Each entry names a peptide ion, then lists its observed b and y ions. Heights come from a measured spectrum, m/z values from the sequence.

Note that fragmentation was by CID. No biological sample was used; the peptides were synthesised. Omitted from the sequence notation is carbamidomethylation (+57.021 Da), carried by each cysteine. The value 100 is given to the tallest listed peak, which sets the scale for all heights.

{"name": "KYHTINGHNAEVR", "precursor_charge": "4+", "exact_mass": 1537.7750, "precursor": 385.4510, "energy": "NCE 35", "mz": [448.720, 470.901, 403.230, 274.187, 355.846, 370.860, 474.267, 299.483, 322.182, 294.659, 588.310, 422.539, 363.188, 505.262, 555.786, 429.224, 391.699, 317.831, 175.119, 533.265, 215.116, 215.124, 337.177, 407.714, 530.272, 265.640, 292.166, 624.316, 568.783, 455.562, 237.637, 253.138, 272.145, 633.305, 242.461, 643.356, 725.369, 202.119, 261.468, 782.390, 379.203, 379.525, 814.421, 682.839, 896.433, 177.429, 143.746, 757.399], "i": [100.0, 67.2, 39.0, 34.9, 32.3, 26.6, 24.0, 23.6, 21.4, 17.7, 15.9, 15.8, 15.6, 14.5, 13.5, 10.6, 6.7, 6.7, 5.6, 5.4, 5.4, 5.4, 4.6, 4.4, 4.2, 3.9, 3.2, 2.8, 2.6, 2.4, 2.0, 1.8, 1.1, 0.8, 0.8, 0.7, 0.6, 0.6, 0.5, 0.5, 0.4, 0.4, 0.4, 0.3, 0.2, 0.2, 0.1, 0.1], "annotation": ["y8^2", "y12^3", "y3", "y2", "b9^3", "y10^3", "y4", "y8^3", "b5^2", "y5^2", "y5", "b11^3", "y6^2", "y9^2", "y10^2", "b3", "y7^2", "b8^3", "y1", "b9^2", "b3^2", "b5^3", "y9^3", "b7^2", "b4", "b4^2", "b2", "y11^2", "b10^2", "b12^3", "y4^2", "b6^3", "b7^3", "b11^2", "y6^3", "b5", "y6", "y3^2", "y7^3", "y7", "b6^2", "b10^3", "b7", "b12^2", "y8", "b4^3", "b3^3", "b6"]}

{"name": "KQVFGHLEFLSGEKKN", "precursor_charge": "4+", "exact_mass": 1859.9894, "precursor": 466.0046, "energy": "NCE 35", "mz": [582.817, 535.619, 453.574, 578.305, 526.275, 600.332, 543.790, 662.347, 349.193, 753.391, 575.315, 331.677, 503.298, 448.575, 560.319, 434.566, 389.251, 470.256, 518.293, 429.568, 405.735, 697.378, 643.848, 810.462, 388.219, 288.161, 736.880, 534.288, 261.156, 651.346, 672.359, 195.129, 257.161, 775.431, 356.229, 922.499, 233.131, 133.061, 270.826, 362.863, 259.148, 259.650, 351.185, 173.436, 939.505, 1051.542, 1086.573, 308.171, 461.753, 1343.711, 192.443, 252.152, 280.663], "i": [100.0, 96.5, 70.6, 67.2, 54.9, 50.0, 46.7, 38.6, 33.3, 29.4, 26.3, 23.6, 21.6, 18.8, 15.6, 14.4, 13.9, 12.9, 12.5, 12.2, 12.0, 11.4, 9.9, 8.4, 7.7, 7.0, 6.1, 5.5, 4.7, 4.6, 4.1, 4.0, 4.0, 3.7, 3.2, 3.1, 2.9, 2.1, 1.2, 1.1, 1.0, 1.0, 0.8, 0.8, 0.7, 0.7, 0.6, 0.5, 0.4, 0.2, 0.1, 0.1, 0.1], "annotation": ["y10^2", "y14^3", "y12^3", "y15^3", "y9^2", "b10^2", "b9^2", "y6", "b6^2", "y13^2", "y5", "y6^2", "b4", "b12^3", "b5", "y11^3", "y3", "b8^2", "y4", "b11^3", "b7^2", "b6", "b11^2", "b7", "y7^2", "y5^2", "b13^2", "b14^3", "y2", "y11^2", "b12^2", "y3^2", "b2", "y7", "b3", "y8", "b6^3", "y1", "b7^3", "b9^3", "y7^3", "y4^2", "y9^3", "y4^3", "b8", "y9", "b9", "y8^3", "y8^2", "b12", "y5^3", "b4^2", "b5^2"]}

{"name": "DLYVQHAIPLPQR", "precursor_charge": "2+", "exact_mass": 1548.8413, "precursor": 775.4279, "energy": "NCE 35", "mz": [610.367, 940.489, 931.547, 827.405, 723.451, 794.488, 1059.606, 400.230, 717.914, 661.372, 756.367, 1150.625, 392.182, 579.841, 1158.674, 491.250, 466.277, 513.314, 1375.737, 619.309, 1037.542, 530.307, 229.118, 1321.738, 303.178, 1247.678, 688.372, 624.343, 414.206, 519.274, 362.229, 1434.822], "i": [100.0, 54.4, 34.3, 30.7, 30.5, 29.6, 18.7, 14.1, 14.0, 13.0, 12.6, 11.6, 10.0, 5.5, 4.4, 4.3, 3.8, 2.2, 2.2, 2.1, 1.1, 1.0, 0.9, 0.9, 0.4, 0.3, 0.2, 0.2, 0.1, 0.1, 0.1, 0.1], "annotation": ["y5", "b8", "y8", "b7", "y6", "y7", "y9", "y3", "y12^2", "y11^2", "b6", "b10", "b3", "y10^2", "y10", "b4", "y8^2", "y4", "b12", "b5", "b9", "y9^2", "b2", "y11", "y2", "b11", "b12^2", "b11^2", "b7^2", "b9^2", "y6^2", "y12"]}

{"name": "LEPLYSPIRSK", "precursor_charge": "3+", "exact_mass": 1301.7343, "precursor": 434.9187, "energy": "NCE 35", "mz": [530.811, 243.134, 595.332, 425.743, 482.285, 344.211, 300.695, 600.383, 578.822, 390.246, 503.330, 850.478, 453.271, 687.415, 616.334, 703.366, 340.187, 234.145, 535.306, 147.113], "i": [100.0, 14.5, 0.9, 0.4, 0.2, 0.2, 0.1, 0.1, 0.1, 0.1, 0.1, 0.1, 0.1, 0.1, 0.1, 0.1, 0.1, 0.1, 0.1, 0.1], "annotation": ["y9^2", "b2", "y10^2", "y7^2", "y8^2", "y6^2", "y5^2", "y5", "b10^2", "y3", "y4", "y7", "b4", "y6", "b5", "b6", "b3", "y2", "b9^2", "y1"]}

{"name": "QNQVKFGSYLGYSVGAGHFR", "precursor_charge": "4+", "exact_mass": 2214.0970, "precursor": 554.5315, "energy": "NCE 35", "mz": [525.759, 582.301, 582.630, 644.326, 516.268, 583.304, 497.249, 322.667, 539.932, 615.653, 658.339, 415.717, 388.537, 735.860, 372.201, 587.305, 707.349, 663.833, 459.246, 470.236, 696.353, 809.394, 215.447, 258.638, 743.395, 442.891, 736.862, 294.156, 830.427, 873.442, 745.399, 371.167, 598.331, 681.002, 243.109, 230.127, 693.346, 611.814, 445.230, 277.480, 373.203, 175.119, 786.396, 889.453, 1052.516, 922.976, 299.669, 814.907, 802.421, 401.714, 1050.512, 248.470, 987.005, 850.426, 947.466, 1044.026, 196.440, 993.490, 1165.600], "i": [100.0, 37.3, 37.3, 33.3, 21.1, 20.3, 20.0, 14.7, 14.5, 9.0, 8.6, 8.6, 8.3, 8.1, 7.2, 7.1, 6.7, 6.4, 6.2, 6.1, 6.1, 6.0, 4.9, 4.1, 4.1, 3.8, 3.7, 3.2, 3.0, 2.7, 2.4, 2.4, 2.4, 1.9, 1.8, 1.8, 1.7, 1.5, 1.5, 1.5, 1.1, 1.1, 0.8, 0.8, 0.7, 0.7, 0.7, 0.7, 0.6, 0.5, 0.5, 0.4, 0.3, 0.3, 0.2, 0.2, 0.1, 0.1, 0.1], "annotation": ["y10^2", "y11^2", "y16^3", "y6", "y4", "b10^2", "y9^2", "y6^2", "y15^3", "y17^3", "y18^3", "y8^2", "y11^3", "y14^2", "y7^2", "y5", "y13^2", "y12^2", "y3", "b4", "y19^3", "y15^2", "y6^3", "y4^2", "y7", "y12^3", "b13^2", "y5^2", "y8", "y16^2", "b6", "b3", "b5", "b19^3", "b2", "y3^2", "b12^2", "b11^2", "b8^2", "y8^3", "b6^2", "y1", "b14^2", "b8", "b9", "y17^2", "b5^2", "b15^2", "b7", "b7^2", "y10", "y7^3", "y18^2", "b16^2", "b18^2", "y19^2", "y5^3", "y9", "b10"]}

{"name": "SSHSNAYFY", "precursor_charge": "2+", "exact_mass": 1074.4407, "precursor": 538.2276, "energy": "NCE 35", "mz": [894.374, 747.306, 329.150, 447.691, 182.081, 584.242, 492.213, 513.205, 374.156, 312.130, 563.250, 764.325, 399.162, 494.712, 451.196, 677.293, 901.384, 175.071, 257.106, 200.085, 988.416], "i": [100.0, 72.8, 61.9, 47.6, 34.6, 12.9, 8.8, 2.6, 1.9, 1.4, 1.3, 0.8, 0.7, 0.6, 0.5, 0.4, 0.2, 0.1, 0.1, 0.1, 0.1], "annotation": ["b8", "b7", "y2", "b8^2", "y1", "b6", "y3", "b5", "b7^2", "b3", "y4", "y6", "b4", "y8^2", "y7^2", "y5", "y7", "b2", "b5^2", "b4^2", "y8"]}

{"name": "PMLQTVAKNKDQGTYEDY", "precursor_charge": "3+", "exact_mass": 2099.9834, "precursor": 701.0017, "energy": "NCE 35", "mz": [936.952, 960.462, 902.949, 613.832, 1002.473, 838.427, 816.381, 880.410, 756.896, 875.342, 297.108, 670.359, 677.861, 765.857, 680.804, 470.243, 571.291, 556.318, 229.101, 741.396, 747.283, 342.185, 716.323, 589.214, 869.491, 1232.507, 492.271, 990.369, 616.757, 559.735, 426.151, 1118.464, 1226.656, 706.372, 435.249, 983.534, 690.262, 1111.629, 1431.639, 1354.715, 1360.602, 1530.707], "i": [100.0, 77.2, 61.3, 22.9, 21.3, 20.0, 17.4, 15.9, 13.4, 10.1, 9.5, 9.4, 7.2, 5.9, 5.9, 5.8, 5.6, 5.5, 4.9, 4.7, 4.6, 4.1, 4.1, 3.6, 3.5, 3.2, 2.8, 2.7, 2.7, 2.2, 1.7, 1.5, 1.5, 1.4, 1.3, 1.2, 1.1, 0.8, 0.6, 0.4, 0.2, 0.1], "annotation": ["y16^2", "b17^2", "b16^2", "b11^2", "y17^2", "b15^2", "y14^2", "y15^2", "b14^2", "y7", "y2", "b6", "b12^2", "y13^2", "y11^2", "b4", "b5", "b10^2", "b2", "b7", "y6", "b3", "y12^2", "y4", "b8", "y10", "b9^2", "y8", "y10^2", "y9^2", "y3", "y9", "b11", "b13^2", "b8^2", "b9", "y5", "b10", "y12", "b12", "y11", "y13"]}

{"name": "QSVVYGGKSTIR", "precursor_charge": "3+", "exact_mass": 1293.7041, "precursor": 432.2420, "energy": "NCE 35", "mz": [441.246, 490.780, 359.714, 540.314, 583.830, 476.283, 331.203, 216.098, 302.692, 389.251, 718.421, 288.203, 238.645, 175.119, 504.261, 315.166, 604.378, 577.298, 661.399, 819.436, 881.484, 980.552, 691.341, 1007.516], "i": [100.0, 64.2, 51.2, 22.9, 5.9, 4.9, 2.3, 1.7, 1.6, 1.5, 1.5, 1.3, 1.3, 0.9, 0.7, 0.7, 0.6, 0.5, 0.4, 0.2, 0.2, 0.2, 0.1, 0.1], "annotation": ["y8^2", "y9^2", "y7^2", "y10^2", "y11^2", "y4", "y6^2", "b2", "y5^2", "y3", "y7", "y2", "y4^2", "y1", "b10^2", "b3", "y5", "b5", "y6", "b8", "y8", "y9", "b7", "b10"]}

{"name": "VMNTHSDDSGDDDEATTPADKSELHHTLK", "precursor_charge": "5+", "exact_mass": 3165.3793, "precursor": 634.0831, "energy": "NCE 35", "mz": [734.962, 688.370, 759.768, 789.418, 824.936, 738.894, 794.695, 795.286, 756.352, 459.249, 695.247, 763.973, 593.307, 550.293, 708.334, 669.992, 670.298, 580.220, 231.116, 889.458, 492.932, 522.706, 450.679, 833.037, 494.195, 374.727, 583.266, 806.987, 498.303, 785.325, 907.734, 946.971, 900.352, 393.166, 1044.405, 748.446, 987.384, 845.810, 426.898, 361.245, 639.844, 345.159, 1159.432, 896.334, 844.682, 877.489, 318.185, 446.207, 260.197, 1090.509, 335.652, 1274.459, 403.219, 1037.893, 980.379, 292.136, 439.248, 941.416, 979.431, 1092.616, 1007.432, 969.737, 293.168, 1266.519, 1510.644, 1145.456, 1191.538, 1589.566, 1476.781, 212.459, 1209.977, 1292.568, 322.179, 1454.102], "i": [100.0, 23.3, 15.7, 11.5, 10.9, 6.2, 3.9, 3.9, 3.6, 3.6, 3.4, 3.3, 3.3, 3.1, 2.9, 2.8, 2.8, 2.7, 2.4, 1.9, 1.5, 1.3, 1.2, 1.1, 1.1, 1.0, 0.9, 0.8, 0.8, 0.8, 0.7, 0.6, 0.6, 0.5, 0.5, 0.5, 0.5, 0.4, 0.4, 0.4, 0.4, 0.4, 0.3, 0.3, 0.3, 0.3, 0.3, 0.3, 0.3, 0.2, 0.2, 0.2, 0.2, 0.2, 0.2, 0.2, 0.2, 0.1, 0.1, 0.1, 0.1, 0.1, 0.1, 0.1, 0.1, 0.1, 0.1, 0.1, 0.1, 0.1, 0.1, 0.1, 0.1, 0.1], "annotation": ["b21^3", "y12^2", "b14^2", "y14^2", "y15^2", "y13^2", "y22^3", "b15^2", "y21^3", "y12^3", "b13^2", "b22^3", "y16^3", "y15^3", "y19^3", "y18^3", "b6", "b11^2", "b2", "y16^2", "y13^3", "b10^2", "b8^2", "y23^3", "b9^2", "y6^2", "b5", "b23^3", "y4", "b7", "y25^3", "y17^2", "b8", "b7^2", "b10", "y6", "b9", "b16^2", "y11^3", "y3", "y11^2", "b3", "b11", "b17^2", "b24^3", "y7", "y5^2", "b4", "y2", "y20^2", "b6^2", "b12", "y10^3", "b20^2", "b19^2", "b5^2", "y7^2", "y26^3", "y27^3", "y9", "b28^3", "b27^3", "y7^3", "b24^2", "b28^2", "b22^2", "y22^2", "b15", "y13", "y5^3", "b23^2", "y24^2", "y8^3", "b27^2"]}

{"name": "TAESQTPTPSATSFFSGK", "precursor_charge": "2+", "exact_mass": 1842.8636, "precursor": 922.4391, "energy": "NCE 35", "mz": [1226.605, 1028.505, 1327.653, 913.426, 618.273, 816.373, 836.397, 773.383, 771.875, 672.335, 844.420, 438.235, 1129.552, 517.225, 585.303, 1553.712, 1172.543, 565.280, 664.330, 1455.711, 1406.643, 1071.495, 871.915, 291.166, 1542.743, 613.806, 728.359, 1640.744, 1000.458, 1259.575, 389.167, 715.326, 302.135, 931.452, 1697.765, 466.230, 1671.786], "i": [100.0, 31.0, 25.9, 19.7, 13.9, 7.2, 6.6, 5.8, 4.8, 4.8, 4.0, 3.8, 3.5, 3.4, 2.8, 2.6, 2.6, 2.5, 2.2, 2.1, 2.0, 1.9, 1.8, 1.8, 1.7, 1.7, 1.7, 1.4, 1.3, 1.2, 1.2, 0.9, 0.8, 0.8, 0.6, 0.3, 0.2], "annotation": ["y12", "y10", "y13", "b9", "b6", "b8", "y16^2", "y7", "y15^2", "y6", "y8", "y4", "y11", "b5", "y5", "b15", "b12", "y11^2", "y13^2", "y14", "b14", "b11", "y17^2", "y3", "y15", "y12^2", "y14^2", "b16", "b10", "b13", "b4", "b7", "b3", "y9", "b17", "y9^2", "y16"]}

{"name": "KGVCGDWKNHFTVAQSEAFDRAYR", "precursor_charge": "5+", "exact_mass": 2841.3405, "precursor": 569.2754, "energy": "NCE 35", "mz": [557.767, 657.315, 706.849, 757.373, 617.271, 621.797, 591.777, 477.559, 449.730, 471.569, 514.251, 505.251, 765.370, 554.274, 409.219, 715.835, 665.311, 800.888, 466.226, 576.947, 502.244, 523.248, 534.261, 742.699, 648.972, 672.651, 283.164, 510.582, 438.546, 803.350, 414.867, 781.042, 853.393, 760.016, 414.212, 830.908, 445.223, 372.181, 864.917, 394.854, 605.958, 835.729, 899.437, 175.119, 343.170, 340.677, 402.179, 338.182, 908.433, 285.192, 827.416, 931.445, 349.168, 898.453, 300.156, 276.477, 227.454, 956.458, 309.139, 311.153, 189.112, 905.422, 186.124, 1008.473, 886.415, 1027.496, 223.115, 972.955, 205.113, 1114.528, 1020.506, 1045.488, 1139.521, 1182.547, 1171.059, 1113.546, 1199.570, 1313.623, 1329.616, 1412.692, 1279.585, 1357.630, 1600.769, 1217.572], "i": [100.0, 39.6, 30.3, 29.2, 26.1, 13.6, 12.9, 10.9, 10.5, 9.9, 8.7, 8.4, 7.3, 7.3, 6.9, 6.8, 6.7, 4.8, 4.7, 4.4, 4.4, 3.8, 3.7, 3.5, 3.5, 3.3, 3.2, 3.2, 3.1, 2.8, 2.7, 2.4, 2.3, 2.1, 1.8, 1.7, 1.5, 1.3, 1.1, 1.1, 1.1, 1.0, 0.9, 0.9, 0.9, 0.9, 0.8, 0.7, 0.6, 0.6, 0.5, 0.5, 0.4, 0.4, 0.4, 0.4, 0.4, 0.4, 0.3, 0.3, 0.3, 0.3, 0.2, 0.2, 0.2, 0.2, 0.2, 0.2, 0.2, 0.1, 0.1, 0.1, 0.1, 0.1, 0.1, 0.1, 0.1, 0.1, 0.1, 0.1, 0.1, 0.1, 0.1, 0.1], "annotation": ["y9^2", "y11^2", "y12^2", "y13^2", "b6", "y10^2", "b10^2", "b12^3", "y7^2", "y12^3", "y8^2", "y13^3", "b13^2", "y14^3", "y3", "b12^2", "b11^2", "b14^2", "b8^2", "b15^3", "b5", "b9^2", "b14^3", "y18^3", "b17^3", "b18^3", "y4^2", "b13^3", "y11^3", "b7", "y10^3", "y19^3", "y21^3", "b20^3", "y6^2", "y14^2", "b4", "y9^3", "b15^2", "b10^3", "b16^3", "b22^3", "y15^2", "y1", "y8^3", "y5^2", "b7^2", "y2", "b16^2", "b3", "y6", "b8", "b9^3", "y7", "y7^3", "y6^3", "y5^3", "y16^2", "b6^2", "b8^3", "y4^3", "y23^3", "b2", "b18^2", "y22^3", "y8", "b4^2", "b17^2", "y3^2", "y9", "y17^2", "b9", "b20^2", "b10", "y19^2", "y18^2", "y20^2", "y11", "b11", "y12", "y21^2", "y23^2", "b14", "b21^2"]}

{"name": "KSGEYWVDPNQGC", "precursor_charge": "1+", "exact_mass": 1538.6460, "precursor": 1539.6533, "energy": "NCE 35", "mz": [965.436, 850.409, 1304.591, 575.224, 1361.612, 1176.532, 690.251, 751.341, 975.399, 1138.462, 1324.526, 1411.558, 565.262, 789.320, 1062.489, 478.171, 1267.505], "i": [100.0, 15.2, 8.3, 7.2, 5.6, 4.6, 4.5, 4.1, 3.7, 2.7, 2.5, 2.3, 1.3, 1.2, 0.5, 0.4, 0.2], "annotation": ["b8", "b7", "b11", "y5", "b12", "b10", "y6", "b6", "y8", "y9", "y11", "y12", "b5", "y7", "b9", "y4", "y10"]}